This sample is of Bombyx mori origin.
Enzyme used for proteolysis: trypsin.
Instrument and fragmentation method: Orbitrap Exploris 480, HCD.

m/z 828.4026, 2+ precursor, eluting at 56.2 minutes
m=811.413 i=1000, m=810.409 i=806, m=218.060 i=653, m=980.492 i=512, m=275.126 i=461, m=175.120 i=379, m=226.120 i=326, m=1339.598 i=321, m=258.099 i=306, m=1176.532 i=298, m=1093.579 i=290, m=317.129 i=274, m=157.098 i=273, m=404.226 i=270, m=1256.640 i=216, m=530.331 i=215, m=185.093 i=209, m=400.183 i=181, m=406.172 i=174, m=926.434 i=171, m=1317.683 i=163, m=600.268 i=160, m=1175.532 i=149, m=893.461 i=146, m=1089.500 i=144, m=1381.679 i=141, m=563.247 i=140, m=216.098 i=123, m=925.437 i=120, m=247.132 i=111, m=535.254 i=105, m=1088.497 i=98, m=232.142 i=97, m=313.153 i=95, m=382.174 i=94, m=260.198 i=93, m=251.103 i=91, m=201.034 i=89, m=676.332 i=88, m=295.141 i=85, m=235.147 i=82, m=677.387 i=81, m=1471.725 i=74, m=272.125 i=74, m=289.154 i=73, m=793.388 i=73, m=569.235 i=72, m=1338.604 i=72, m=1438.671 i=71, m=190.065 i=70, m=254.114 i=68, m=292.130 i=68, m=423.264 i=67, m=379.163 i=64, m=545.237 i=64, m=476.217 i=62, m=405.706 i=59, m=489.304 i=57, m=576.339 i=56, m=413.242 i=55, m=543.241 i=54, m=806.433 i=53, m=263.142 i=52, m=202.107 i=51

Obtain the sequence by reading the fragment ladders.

The precursor at m/z 828.4026, charge 2+, has a neutral mass of 1654.791 Da.

The y ladder begins at 19.018 (water plus a proton) and is read from the C-terminus:
y2 260.198: +241.180 = possibly K + L/I (order not shown)
y4 489.304: +229.106 = possibly Q + T (order not shown)
y5 576.339: +87.035 = S
y6 677.387: +101.048 = T
y7 806.433: +129.046 = E
y8 893.461: +87.028 = S
y9 980.492: +87.031 = S
y10 1093.579: +113.087 = L/I
y11 1256.640: +163.061 = Y
y13 1471.725: +215.085 = possibly N + T, or Q + S (order not shown)
Final y -> MH+: 184.07 = possibly P + S (order not shown)

b series, N-terminal end first, starting from the mass of a proton (1.007):
b2 185.093: +184.086 = possibly P + S (order not shown)
b3 272.125: +87.032 = S
b4 400.183: +128.058 = Q
b5 563.247: +163.064 = Y
b6 676.332: +113.085 = L/I

Sequence with mass gaps: <184.086>SQYLSSETS<229.106><241.180>. L stands for leucine or isoleucine, which have the same mass.

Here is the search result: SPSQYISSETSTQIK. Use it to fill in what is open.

184.086 = SP (calculated 184.085)
229.106 = TQ (calculated 229.106)
241.180 = IK (calculated 241.179)
Total: 1654.805 Da calculated, 1654.791 Da from the precursor.

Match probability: 90%
Annotated peaks: [(157.10, "a2"), (185.09, "b2"), (254.11, "b3-H2O"), (260.20, "y2"), (272.13, "b3"), (295.14, "int PSQ-H2O"), (313.15, "int PSQ"), (379.16, "int SQY"), (382.17, "b4-H2O"), (400.18, "b4"), (476.22, "int PSQY"), (489.30, "y4"), (535.25, "a5"), (545.24, "b5-H2O"), (563.25, "b5"), (576.34, "y5"), (676.33, "b6"), (677.39, "y6"), (806.43, "y7"), (893.46, "y8"), (980.49, "y9"), (1093.58, "y10"), (1256.64, "y11"), (1471.73, "y13")]